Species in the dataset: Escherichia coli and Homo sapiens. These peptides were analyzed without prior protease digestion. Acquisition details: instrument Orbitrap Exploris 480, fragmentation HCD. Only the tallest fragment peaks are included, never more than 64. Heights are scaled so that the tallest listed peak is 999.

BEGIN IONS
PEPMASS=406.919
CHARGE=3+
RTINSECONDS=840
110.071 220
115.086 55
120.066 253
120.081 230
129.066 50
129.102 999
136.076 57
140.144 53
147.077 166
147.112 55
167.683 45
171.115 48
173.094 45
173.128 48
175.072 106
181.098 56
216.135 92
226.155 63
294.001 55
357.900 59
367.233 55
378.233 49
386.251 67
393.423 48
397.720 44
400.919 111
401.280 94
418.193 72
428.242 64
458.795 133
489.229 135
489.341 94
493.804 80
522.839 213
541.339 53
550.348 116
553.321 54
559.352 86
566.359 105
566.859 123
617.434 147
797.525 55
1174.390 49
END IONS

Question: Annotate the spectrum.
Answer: 120.07 [y(1)], 489.34 [y(4)], 617.43 [y(5)], 401.28 [y(7)++], 458.80 [y(8)++], 522.84 [y(9)++], 566.36 [y(10)++], 175.07 [b(2)], 418.19 [b(4)], 489.23 [b(5)], 493.80 [b(9)++], 550.35 [b(10)++], 541.34 [b(10)-H2O++], 147.08 [a(2)], 400.92 [p-H2O+++], 566.86 [y(10)++ isotope]

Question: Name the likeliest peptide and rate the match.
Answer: SSKDAIKKKLT
P(correct): 0.99
Also possible: n/a

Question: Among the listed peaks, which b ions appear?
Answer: b2, b4, b5, b9 and b10.

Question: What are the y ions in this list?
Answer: y1, y4, y5, y7, y8, y9 and y10.

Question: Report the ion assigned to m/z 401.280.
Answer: The peak at m/z 401.280 is y(7)++: the last 7 residues (AIKKKLT), charge 2+.